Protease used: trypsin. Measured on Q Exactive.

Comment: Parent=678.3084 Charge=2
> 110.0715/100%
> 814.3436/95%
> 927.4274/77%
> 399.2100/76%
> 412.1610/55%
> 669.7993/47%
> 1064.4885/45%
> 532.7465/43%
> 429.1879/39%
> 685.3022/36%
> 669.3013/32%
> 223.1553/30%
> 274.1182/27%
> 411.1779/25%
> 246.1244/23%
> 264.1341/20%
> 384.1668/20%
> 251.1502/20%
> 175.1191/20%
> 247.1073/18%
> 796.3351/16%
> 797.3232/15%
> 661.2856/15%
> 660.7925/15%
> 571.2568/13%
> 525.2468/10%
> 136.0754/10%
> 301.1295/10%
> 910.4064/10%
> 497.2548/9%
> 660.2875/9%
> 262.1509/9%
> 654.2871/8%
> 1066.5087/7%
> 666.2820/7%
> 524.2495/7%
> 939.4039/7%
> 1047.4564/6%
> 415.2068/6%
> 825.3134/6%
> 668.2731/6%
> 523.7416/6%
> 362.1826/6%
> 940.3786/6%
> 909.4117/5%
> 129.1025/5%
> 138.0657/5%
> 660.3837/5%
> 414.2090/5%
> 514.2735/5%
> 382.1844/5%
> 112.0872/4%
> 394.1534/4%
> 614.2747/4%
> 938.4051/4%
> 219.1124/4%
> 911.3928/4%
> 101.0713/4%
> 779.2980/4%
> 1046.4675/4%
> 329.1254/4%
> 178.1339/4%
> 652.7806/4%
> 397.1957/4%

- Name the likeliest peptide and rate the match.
  QYHIENGDHSR
Estimated confidence: 99%

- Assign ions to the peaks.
  101.07  a1
110.07  immonium H
112.09  immonium R-NH3
136.08  immonium Y
175.12  y1
223.16  int HI-CO
251.15  int HI
262.15  y2
264.13  a2
274.12  b2-H2O
301.13  int YH
382.18  y3-NH3
399.21  y3
411.18  b3-H2O
412.16  b3-NH3
429.19  b3
523.74  y9-H2O^2
525.25  b4-NH3
532.75  y9^2
571.26  y5
614.27  y10^2
654.29  b5-NH3
668.27  y6-NH3
669.30  p-H2O^2
669.80  p-NH3^2
685.30  y6
796.34  y7-H2O
797.32  y7-NH3
814.34  y7
909.41  y8-H2O
910.41  y8-NH3
927.43  y8
939.40  b8-H2O
940.38  b8-NH3
1046.47  y9-H2O
1047.46  y9-NH3
1064.49  y9

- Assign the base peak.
  m/z 110.0715 is identified as immonium H, representing the immonium ion of histidine.

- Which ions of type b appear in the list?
  b3.

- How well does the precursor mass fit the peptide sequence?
  Computed m/z 678.3080, giving +0.6 ppm error.

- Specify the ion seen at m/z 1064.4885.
  m/z 1064.4885 is identified as y9, representing the last 9 residues (HIENGDHSR), charge 1+.